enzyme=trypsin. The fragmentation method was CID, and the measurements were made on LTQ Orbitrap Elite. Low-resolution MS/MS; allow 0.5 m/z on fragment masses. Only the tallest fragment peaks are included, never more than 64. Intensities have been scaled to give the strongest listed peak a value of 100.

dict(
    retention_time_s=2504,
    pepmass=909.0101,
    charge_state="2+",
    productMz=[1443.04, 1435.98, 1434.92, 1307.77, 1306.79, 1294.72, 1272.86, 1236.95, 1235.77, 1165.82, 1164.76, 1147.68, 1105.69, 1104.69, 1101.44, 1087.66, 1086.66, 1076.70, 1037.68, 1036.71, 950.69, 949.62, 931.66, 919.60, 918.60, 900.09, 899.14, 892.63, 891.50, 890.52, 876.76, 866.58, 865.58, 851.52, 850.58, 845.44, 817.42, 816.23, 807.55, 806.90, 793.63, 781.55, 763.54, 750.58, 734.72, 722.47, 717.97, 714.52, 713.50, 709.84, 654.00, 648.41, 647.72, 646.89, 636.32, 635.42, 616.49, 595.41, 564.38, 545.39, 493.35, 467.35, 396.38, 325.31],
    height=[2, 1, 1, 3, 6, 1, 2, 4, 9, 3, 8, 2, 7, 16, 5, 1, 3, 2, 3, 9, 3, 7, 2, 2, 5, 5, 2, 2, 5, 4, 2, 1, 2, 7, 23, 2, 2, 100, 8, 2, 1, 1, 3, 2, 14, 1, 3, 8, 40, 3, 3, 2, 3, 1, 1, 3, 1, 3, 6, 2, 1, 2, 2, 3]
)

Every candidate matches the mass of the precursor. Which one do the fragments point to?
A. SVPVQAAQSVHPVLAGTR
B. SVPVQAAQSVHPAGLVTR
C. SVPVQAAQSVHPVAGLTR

Select B (SVPVQAAQSVHPAGLVTR). How many b and y ions does each candidate match? 15 for A, 18 for B and 16 for C.

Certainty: 0.99
Peak identities: 545.39 is y5, 616.49 is y6 +A, 713.50 is y7 +P, 850.58 is y8 +H, 1036.71 is y10 +SV, 1164.76 is y11 +Q, 1235.77 is y12 +A, 1306.79 is y13 +A, 654.00 is y13^2, 717.97 is y14^2 +Q, 816.23 is y16^2 +PV, 781.55 is b8, 1104.69 is b11 +SVH, 1272.86 is b13 +PA, 564.38 is b6-H2O, 635.42 is b7-H2O, 763.54 is b8-H2O, 1086.66 is b11-H2O, 900.09 is prec-H2O^2, 714.52 is y7 M+1, 1037.68 is y10 M+1, 1105.69 is b11 M+1, 1165.82 is y11 M+1, 1236.95 is y12 M+1, 1307.77 is y13 M+1